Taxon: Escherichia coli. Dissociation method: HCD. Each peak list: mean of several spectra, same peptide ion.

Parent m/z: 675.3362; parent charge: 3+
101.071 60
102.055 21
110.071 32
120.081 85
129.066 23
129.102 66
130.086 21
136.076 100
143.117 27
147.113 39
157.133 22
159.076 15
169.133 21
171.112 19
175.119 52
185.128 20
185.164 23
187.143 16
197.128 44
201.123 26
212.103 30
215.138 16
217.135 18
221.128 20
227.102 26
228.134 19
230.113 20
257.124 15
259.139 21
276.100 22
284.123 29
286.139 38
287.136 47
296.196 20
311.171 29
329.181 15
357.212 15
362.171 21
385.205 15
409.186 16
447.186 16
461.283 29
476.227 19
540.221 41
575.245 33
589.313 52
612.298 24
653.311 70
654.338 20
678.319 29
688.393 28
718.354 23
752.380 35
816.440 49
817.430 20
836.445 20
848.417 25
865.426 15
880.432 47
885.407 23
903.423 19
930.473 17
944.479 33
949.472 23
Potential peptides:
1. QTVPEGYQLQQVLMM(ox)SR	90%
2. QTVPEGYQLQQVLM(ox)MSR	5%
The site of the modification is ambiguous.
PTMs: oxidation on M15
Elemental formula: C86H142N24O28S2
From protein: Glucose-1-phosphatase (agp, P19926)
Protein's organism: Escherichia coli
Residues the ladder does not order: Q1-T2, P4-G6, Y7-Q8, L9-Q10, L13-M14, M15-S16
Annotated peaks for the leading candidate:
101.071 60 a1
102.055 21 imm E
110.071 32 unknown
120.081 85 unknown
129.066 23 unknown
129.102 66 unknown
130.086 21 unknown
136.076 100 imm Y
143.117 27 unknown
147.113 39 unknown
157.133 22 unknown
159.076 15 unknown
169.133 21 unknown
171.112 19 unknown
175.119 52 y1
185.128 20 unknown
185.164 23 unknown
187.143 16 unknown
197.128 44 unknown
201.123 26 unknown
212.103 30 b2-18
215.138 16 unknown
217.135 18 unknown
221.128 20 unknown
227.102 26 unknown
228.134 19 unknown
230.113 20 b2
257.124 15 unknown
259.139 21 unknown
276.100 22 unknown
284.123 29 PEG internal
286.139 38 unknown
287.136 47 unknown
296.196 20 unknown
311.171 29 b3-18
329.181 15 b3
357.212 15 unknown
362.171 21 unknown
385.205 15 unknown
409.186 16 y3
447.186 16 PEGY internal
461.283 29 unknown
476.227 19 y4-64
540.221 41 unknown
575.245 33 PEGYQ internal
589.313 52 y5-64
612.298 24 b6
653.311 70 y5
654.338 20 unknown
678.319 29 unknown
688.393 28 unknown
718.354 23 unknown
752.380 35 y6
816.440 49 y7-64
817.430 20 y7-64 iso1
836.445 20 unknown
848.417 25 y14^2
865.426 15 unknown
880.432 47 y7
885.407 23 b8-18
903.423 19 b8
930.473 17 unknown
944.479 33 unknown
949.472 23 unknown